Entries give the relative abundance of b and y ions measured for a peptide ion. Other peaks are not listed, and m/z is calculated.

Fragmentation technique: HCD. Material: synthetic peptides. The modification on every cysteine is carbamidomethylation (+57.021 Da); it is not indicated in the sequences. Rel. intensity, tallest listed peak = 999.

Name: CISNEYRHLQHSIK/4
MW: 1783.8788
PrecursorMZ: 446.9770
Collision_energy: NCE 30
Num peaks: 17
147.113 802 y1
260.197 110 y2
274.122 129 b2
347.229 208 y3
363.219 68 y6++
394.556 130 y9+++
475.585 50 y11+++
484.288 191 y4
504.595 999 y12+++
509.799 64 y8++
542.290 62 y13+++
591.331 285 y9++
612.346 170 y5
655.852 256 y10++
712.873 161 y11++
725.430 287 y6
756.389 393 y12++

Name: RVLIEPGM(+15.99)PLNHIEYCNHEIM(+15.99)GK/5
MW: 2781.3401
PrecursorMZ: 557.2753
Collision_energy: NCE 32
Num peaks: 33
147.113 130 y1
204.134 79 y2
256.177 76 b2
297.152 41 y5++
306.197 17 b5++
351.170 88 y3
354.724 17 b6++
365.681 41 y6++
369.261 736 b3
464.254 89 y4
482.345 999 b4
502.718 27 y8++
516.231 25 y12+++
554.245 25 y13+++
584.250 86 y9++
591.940 35 y14+++
593.296 243 y5
611.388 704 b5
624.291 432 y15+++
648.771 94 y10++
673.302 82 y16+++
692.310 82 y17+++
705.313 96 y11++
724.661 216 y18+++
730.355 34 y6
765.462 154 b7
773.842 73 y12++
830.864 83 y13++
844.398 26 y7
887.406 29 y14++
935.932 184 y15++
1004.429 34 y8
1296.535 33 y10

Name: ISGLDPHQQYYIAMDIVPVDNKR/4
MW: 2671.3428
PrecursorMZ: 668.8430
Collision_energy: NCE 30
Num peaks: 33
175.119 35 y1
201.123 139 b2
258.145 36 b3
364.706 315 y6++
371.229 15 b4
414.240 47 y7++
417.257 36 y3
486.256 72 b5
532.284 62 y4
570.278 15 b10++
593.816 22 y10++
629.335 34 y11++
631.352 47 y5
651.809 110 b11++
697.354 13 y17+++
708.351 50 b12++
720.367 14 b7
728.405 999 y6
729.705 63 y18+++
743.870 53 b13++
809.390 15 b14++
824.750 18 y21+++
827.473 158 y7
848.426 28 b8
848.940 22 y14++
853.760 49 y22+++
866.904 92 b15++
940.557 41 y8
1055.584 83 y9
1094.054 14 y18++
1186.625 52 y10
1257.662 42 y11
1302.611 52 b11

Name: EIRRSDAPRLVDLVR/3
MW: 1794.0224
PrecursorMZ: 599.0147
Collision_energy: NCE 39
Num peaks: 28
175.119 937 y1
243.134 22 b2
274.187 69 y2
278.172 15 b4++
321.688 10 b5++
379.201 360 b6++
387.271 719 y3
399.235 72 b3
414.720 16 b7++
435.780 17 y7++
484.306 94 y8++
502.298 167 y4
519.825 999 y9++
541.297 26 b9++
555.336 54 b4
577.338 47 y10++
597.839 9 b10++
601.367 186 y5
620.854 92 y11++
642.368 47 b5
647.373 45 b11++
698.905 19 y12++
704.886 175 b12++
714.451 218 y6
757.395 100 b6
761.428 31 b13++
810.963 24 b14++
925.485 12 b8

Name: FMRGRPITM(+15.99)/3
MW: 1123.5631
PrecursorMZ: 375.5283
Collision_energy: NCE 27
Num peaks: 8
166.053 978 y1
267.101 145 y2
324.674 223 b5++
373.200 105 b6++
423.734 63 y7++
429.742 899 b7++
480.266 999 b8++
489.255 187 y8++

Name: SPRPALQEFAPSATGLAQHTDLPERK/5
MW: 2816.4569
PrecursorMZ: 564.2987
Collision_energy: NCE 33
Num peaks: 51
147.113 38 y1
152.111 11 y2++
185.092 298 b2
255.145 65 b5++
265.158 136 y4++
303.214 122 y2
311.687 122 b6++
321.700 119 y5++
341.193 174 b3
375.716 450 b7++
398.879 23 y10+++
429.738 33 y7++
436.574 37 y11+++
440.238 543 b8++
455.581 30 y12+++
489.263 199 y13+++
498.267 282 y8++
509.283 867 b5
513.772 272 b9++
529.309 617 y4
541.953 21 y15+++
549.291 276 b10++
562.296 146 y9++
574.304 999 y16+++
597.815 388 y10++
597.817 388 b11++
597.983 85 y17+++
622.367 943 b6
641.333 38 b12++
642.393 419 y5
654.357 211 y11++
682.868 687 y12++
727.375 40 b14++
733.392 511 y13++
750.426 354 b7
757.420 212 y6
768.910 322 y14++
770.401 41 y21+++
812.426 507 y15++
812.428 507 b16++
858.468 273 y7
860.952 303 y16++
879.468 551 b8
896.471 53 y17++
995.527 199 y8
1026.537 86 b9
1097.574 204 b10
1098.556 121 y20++
1123.585 65 y9
1194.623 61 y10
1194.627 61 b11

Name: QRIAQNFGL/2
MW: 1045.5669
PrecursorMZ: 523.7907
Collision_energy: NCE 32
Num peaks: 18
132.102 196 y1
189.123 292 y2
235.148 4 b4++
285.167 92 b2
299.177 68 b5++
336.192 74 y3
356.198 114 b6++
398.251 33 b3
429.733 67 b7++
450.235 44 y4
458.243 19 b8++
469.288 158 b4
597.347 400 b5
649.330 7 y6
711.390 999 b6
858.458 195 b7
915.480 195 b8
918.516 8 y8